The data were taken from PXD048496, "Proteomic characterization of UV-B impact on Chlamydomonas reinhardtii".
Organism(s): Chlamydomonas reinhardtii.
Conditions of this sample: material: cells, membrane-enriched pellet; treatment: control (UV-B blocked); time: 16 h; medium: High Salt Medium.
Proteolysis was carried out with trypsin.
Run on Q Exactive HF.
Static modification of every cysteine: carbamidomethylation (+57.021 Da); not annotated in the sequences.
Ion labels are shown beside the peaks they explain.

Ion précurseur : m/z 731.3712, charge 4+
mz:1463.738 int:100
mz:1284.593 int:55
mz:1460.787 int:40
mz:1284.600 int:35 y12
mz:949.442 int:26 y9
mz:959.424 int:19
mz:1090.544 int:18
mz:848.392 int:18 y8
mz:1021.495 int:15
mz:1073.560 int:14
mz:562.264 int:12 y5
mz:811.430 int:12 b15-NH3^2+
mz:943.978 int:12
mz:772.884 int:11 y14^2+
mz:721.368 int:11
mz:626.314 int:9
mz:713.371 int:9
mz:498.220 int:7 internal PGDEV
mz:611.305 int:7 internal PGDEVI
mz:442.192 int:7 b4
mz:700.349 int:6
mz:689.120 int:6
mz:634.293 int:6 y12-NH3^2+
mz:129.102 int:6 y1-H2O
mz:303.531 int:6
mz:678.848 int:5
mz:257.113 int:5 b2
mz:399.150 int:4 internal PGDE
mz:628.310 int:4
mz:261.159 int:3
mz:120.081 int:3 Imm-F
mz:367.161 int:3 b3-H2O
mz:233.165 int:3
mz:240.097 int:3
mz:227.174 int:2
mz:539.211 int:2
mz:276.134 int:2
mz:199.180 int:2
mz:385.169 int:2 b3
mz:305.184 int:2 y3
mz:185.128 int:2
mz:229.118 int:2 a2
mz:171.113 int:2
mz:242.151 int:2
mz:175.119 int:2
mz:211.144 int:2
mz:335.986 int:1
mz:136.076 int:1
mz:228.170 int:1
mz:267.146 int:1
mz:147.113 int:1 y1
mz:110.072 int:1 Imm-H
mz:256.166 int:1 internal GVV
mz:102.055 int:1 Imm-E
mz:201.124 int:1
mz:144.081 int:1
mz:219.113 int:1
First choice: (+27.99)-VEQGVVKPGDEVIFLPTHTTANPCTGK, very weak